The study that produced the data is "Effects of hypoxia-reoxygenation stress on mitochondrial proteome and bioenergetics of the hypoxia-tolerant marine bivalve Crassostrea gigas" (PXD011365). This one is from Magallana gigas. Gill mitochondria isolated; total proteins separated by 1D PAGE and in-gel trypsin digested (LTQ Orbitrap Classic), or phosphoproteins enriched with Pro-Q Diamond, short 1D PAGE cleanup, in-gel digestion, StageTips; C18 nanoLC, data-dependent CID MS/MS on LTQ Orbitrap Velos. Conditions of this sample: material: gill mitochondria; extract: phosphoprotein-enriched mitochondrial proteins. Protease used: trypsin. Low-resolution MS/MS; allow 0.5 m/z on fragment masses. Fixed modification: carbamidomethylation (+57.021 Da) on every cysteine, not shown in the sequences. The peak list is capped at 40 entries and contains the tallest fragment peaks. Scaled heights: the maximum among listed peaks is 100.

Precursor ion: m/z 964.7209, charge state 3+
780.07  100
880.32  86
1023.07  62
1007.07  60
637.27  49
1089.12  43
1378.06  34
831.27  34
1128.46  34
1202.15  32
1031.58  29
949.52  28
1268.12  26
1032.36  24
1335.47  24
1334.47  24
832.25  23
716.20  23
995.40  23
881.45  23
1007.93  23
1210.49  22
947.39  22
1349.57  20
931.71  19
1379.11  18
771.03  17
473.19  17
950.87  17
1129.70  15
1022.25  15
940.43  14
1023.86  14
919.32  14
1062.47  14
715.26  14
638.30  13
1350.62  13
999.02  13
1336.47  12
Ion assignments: 637.27 y5, 880.32 y8, 995.40 y9, 715.26 y12 2+, 780.07 y13 2+, 1031.58 y17 2+, 1089.12 y18 2+, 1210.49 y20 2+, 1268.12 y21 2+, 1349.57 y22 2+, 1378.06 y23 2+, 473.19 b4, 716.20 b6, 831.27 b7, 1334.47 b11, 949.52 b15 2+, 1007.07 b16 2+, 1128.46 b19 2+, 940.43 b15-H2O 2+, 919.32 y15 2+ or y23 3+, 638.30 y5 isotope, 881.45 y8 isotope, 1335.47 b11 isotope
Candidate: HGYDQDDQPYDERYDDGADAYNNR
Confidence: firm
Chemical formula: C120H162N36O49
Mass error: +4.1 ppm
Share of listed intensity explained: 68%
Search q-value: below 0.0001
Precursor neutral mass: 2891.141 Da